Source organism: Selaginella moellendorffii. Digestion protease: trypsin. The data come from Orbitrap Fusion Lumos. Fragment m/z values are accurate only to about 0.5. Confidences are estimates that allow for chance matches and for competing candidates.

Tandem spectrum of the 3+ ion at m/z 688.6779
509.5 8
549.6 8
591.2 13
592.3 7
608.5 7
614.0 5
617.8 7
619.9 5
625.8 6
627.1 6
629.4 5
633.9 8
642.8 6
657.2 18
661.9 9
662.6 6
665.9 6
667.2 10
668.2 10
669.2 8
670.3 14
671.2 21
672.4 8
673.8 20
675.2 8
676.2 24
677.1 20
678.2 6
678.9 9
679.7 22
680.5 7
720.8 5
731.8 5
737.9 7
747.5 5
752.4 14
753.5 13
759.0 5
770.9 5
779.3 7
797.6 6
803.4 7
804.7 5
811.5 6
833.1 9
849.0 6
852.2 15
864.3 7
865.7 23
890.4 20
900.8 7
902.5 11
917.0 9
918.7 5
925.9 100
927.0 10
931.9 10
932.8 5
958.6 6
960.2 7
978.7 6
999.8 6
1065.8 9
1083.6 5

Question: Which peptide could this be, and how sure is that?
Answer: DVAGDIAEEVSLIDQFTNK (0.99)

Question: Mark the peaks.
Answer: 509.5 (y4), 657.2 (b13++), 752.4 (y6), 852.2 (b16++), 865.7 (y7), 890.4 (y16++), 902.5 (b17++), 925.9 (y17++), 978.7 (y8), 1065.8 (y9)